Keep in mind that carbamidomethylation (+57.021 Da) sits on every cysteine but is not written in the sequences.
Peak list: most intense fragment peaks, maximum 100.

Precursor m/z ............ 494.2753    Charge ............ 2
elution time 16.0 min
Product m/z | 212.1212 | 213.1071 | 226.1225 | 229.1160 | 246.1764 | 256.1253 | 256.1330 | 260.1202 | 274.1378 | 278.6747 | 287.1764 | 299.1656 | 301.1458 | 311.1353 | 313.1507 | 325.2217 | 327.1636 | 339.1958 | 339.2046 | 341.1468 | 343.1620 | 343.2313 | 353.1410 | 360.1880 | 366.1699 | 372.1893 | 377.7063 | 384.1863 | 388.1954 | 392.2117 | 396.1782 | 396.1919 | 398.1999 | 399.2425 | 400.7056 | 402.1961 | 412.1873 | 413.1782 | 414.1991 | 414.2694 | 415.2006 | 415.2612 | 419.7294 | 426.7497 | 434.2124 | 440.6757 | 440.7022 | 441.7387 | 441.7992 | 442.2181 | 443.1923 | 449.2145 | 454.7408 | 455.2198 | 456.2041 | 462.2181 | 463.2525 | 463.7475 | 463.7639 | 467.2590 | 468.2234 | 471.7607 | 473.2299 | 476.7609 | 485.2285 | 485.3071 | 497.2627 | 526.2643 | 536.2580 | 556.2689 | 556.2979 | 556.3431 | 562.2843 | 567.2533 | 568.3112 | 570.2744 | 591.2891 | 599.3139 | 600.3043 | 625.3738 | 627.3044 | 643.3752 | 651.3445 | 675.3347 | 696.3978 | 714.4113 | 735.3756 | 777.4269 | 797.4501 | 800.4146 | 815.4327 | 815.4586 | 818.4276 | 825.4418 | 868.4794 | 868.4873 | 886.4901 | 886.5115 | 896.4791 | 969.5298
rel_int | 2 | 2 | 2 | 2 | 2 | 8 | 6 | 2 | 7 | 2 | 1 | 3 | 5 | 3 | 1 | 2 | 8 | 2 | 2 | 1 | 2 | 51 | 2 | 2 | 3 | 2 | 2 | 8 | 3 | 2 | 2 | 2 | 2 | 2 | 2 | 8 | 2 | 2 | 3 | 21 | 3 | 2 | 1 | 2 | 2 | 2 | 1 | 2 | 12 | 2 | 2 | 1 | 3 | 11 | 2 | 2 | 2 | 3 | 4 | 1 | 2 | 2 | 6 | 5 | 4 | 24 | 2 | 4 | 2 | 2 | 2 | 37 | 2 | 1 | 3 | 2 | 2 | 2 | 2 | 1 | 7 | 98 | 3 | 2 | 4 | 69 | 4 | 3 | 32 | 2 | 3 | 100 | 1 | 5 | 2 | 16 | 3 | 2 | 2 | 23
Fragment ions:
274.14	b3
278.67	y6²⁺
325.22	y3-H2O
327.16	b4-H2O
343.23	y3
414.20	b5-H2O
414.27	y4
485.23	b6-H2O
485.31	y5
556.27	b7-H2O
556.34	y6
627.30	b8-H2O
643.38	y7
696.40	y8-H2O
714.41	y8
797.45	y9-H2O
815.46	y9
868.49	y10-H2O
886.49	y10
Assignment: TATASAAAPVK (prob. 99%)
PTMs: none
Calculated monoisotopic mass: 986.5397 Da
Mass error: -3.7 ppm
Protein match: ferredoxin--NADP(+) reductase (CCNA_03314, A0A0H3CCT2)
Residues: 37-47
Organism: Caulobacter vibrioides
Neutral mass: 986.536 Da
Termini: one end was not made by the enzyme

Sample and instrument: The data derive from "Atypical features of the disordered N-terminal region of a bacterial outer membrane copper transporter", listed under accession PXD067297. The sample derives from Caulobacter vibrioides NA1000. Cleaved with trypsin. Note that the instrument was timsTOF Pro.